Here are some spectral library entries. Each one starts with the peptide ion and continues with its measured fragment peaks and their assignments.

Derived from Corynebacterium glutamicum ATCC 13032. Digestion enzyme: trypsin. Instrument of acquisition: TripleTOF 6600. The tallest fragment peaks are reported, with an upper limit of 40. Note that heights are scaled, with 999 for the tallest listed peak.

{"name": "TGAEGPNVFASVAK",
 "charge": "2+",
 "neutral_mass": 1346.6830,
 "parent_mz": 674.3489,
 "ms2": [[113.064,164],[120.082,244,"immonium F"],[129.088,279],[130.081,186],[131.085,341],[159.079,999,"b2"],[185.108,256],[201.121,155,"y2-NH3"],[212.101,558,"b3-H2O"],[218.151,310,"y2"],[219.128,186],[230.113,496,"b3"],[240.124,133],[258.131,217],[266.152,158],[269.133,265],[288.129,151],[301.171,203],[315.163,182],[340.196,256],[381.142,182],[404.253,341,"y4"],[430.233,160],[458.257,183,"y5-NH3"],[475.294,155,"y5"],[476.258,151],[480.217,225],[485.239,128],[487.283,151],[497.248,195],[565.309,160],[584.225,172],[609.302,217],[623.338,164],[627.283,155,"b7"],[698.353,132],[721.422,151,"y7"],[773.389,151],[989.553,226,"y10"],[1175.515,133]]}
Probability correct: 99%